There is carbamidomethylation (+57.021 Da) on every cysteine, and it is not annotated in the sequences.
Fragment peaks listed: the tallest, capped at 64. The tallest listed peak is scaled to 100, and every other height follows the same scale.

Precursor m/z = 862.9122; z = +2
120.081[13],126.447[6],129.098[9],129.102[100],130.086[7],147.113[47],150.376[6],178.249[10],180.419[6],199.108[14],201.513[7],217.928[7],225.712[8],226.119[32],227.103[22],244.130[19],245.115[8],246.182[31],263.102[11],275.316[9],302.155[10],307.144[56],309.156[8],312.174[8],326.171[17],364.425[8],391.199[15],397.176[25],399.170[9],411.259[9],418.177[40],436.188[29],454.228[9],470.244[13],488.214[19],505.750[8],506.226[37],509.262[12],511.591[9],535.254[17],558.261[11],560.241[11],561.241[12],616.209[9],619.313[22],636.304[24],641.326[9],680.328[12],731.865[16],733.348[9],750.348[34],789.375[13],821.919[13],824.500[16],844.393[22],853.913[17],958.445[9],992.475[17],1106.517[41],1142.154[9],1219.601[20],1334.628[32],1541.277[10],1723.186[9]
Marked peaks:
120.081 → imm. F
129.102 → y1-H2O
130.086 → y1-NH3
147.113 → y1
244.130 → internal DK
263.102 → b2
307.144 → y2
391.199 → b3
418.177 → y3-H2O
436.188 → y3
488.214 → b4-H2O
506.226 → b4
535.254 → y4
619.313 → b5
636.304 → y5
731.865 → y12²⁺
733.348 → b6
750.348 → y6
789.375 → y13²⁺
844.393 → b7-H2O
853.913 → prec-H2O²⁺
958.445 → b8-NH3
992.475 → y8
1106.517 → y9
1219.601 → y10
1334.628 → y11
Potential peptides:
- FDKDLNELNTVECK 0.99
Formula: C73H117N19O27S
Theoretical neutral mass: 1723.8087 Da
Explained intensity: 61%
Backbone bonds with an ion: 12 of 13
Precursor neutral mass: 1723.810 Da

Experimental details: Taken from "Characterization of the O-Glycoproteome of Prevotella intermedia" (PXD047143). Species sampled: Prevotella intermedia ATCC 25611 = DSM 20706. Sample details: strain: ATCC 25611. The protease here was trypsin. Instrument of acquisition: Orbitrap Fusion Lumos.